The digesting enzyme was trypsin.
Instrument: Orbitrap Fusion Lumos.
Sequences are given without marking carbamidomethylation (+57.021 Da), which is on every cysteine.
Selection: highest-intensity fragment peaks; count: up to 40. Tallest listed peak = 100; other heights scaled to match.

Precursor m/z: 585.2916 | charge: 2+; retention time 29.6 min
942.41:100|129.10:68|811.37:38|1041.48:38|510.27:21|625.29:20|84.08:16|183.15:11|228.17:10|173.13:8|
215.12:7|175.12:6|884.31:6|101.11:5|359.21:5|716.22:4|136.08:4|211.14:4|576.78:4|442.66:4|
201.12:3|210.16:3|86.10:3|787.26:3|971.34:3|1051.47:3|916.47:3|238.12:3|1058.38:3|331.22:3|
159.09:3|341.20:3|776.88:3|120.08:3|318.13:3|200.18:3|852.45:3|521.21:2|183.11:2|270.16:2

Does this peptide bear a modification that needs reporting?
No modification to report.

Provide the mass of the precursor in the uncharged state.
1168.569 Da, the result of (m/z minus 1.00728) times 2.

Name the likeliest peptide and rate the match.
{"KVMWDAYTR": "99%"}

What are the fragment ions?
84.08	K-NH3 immonium
101.11	a1
136.08	Y immonium
159.09	W immonium
175.12	y1
200.18	a2
210.16	b2-H2O
211.14	b2-NH3
228.17	b2
318.13	int MW
331.22	a3
341.20	b3-H2O
359.21	b3
510.27	y4
576.78	p-NH3^2
625.29	y5
811.37	y6
942.41	y7
1041.48	y8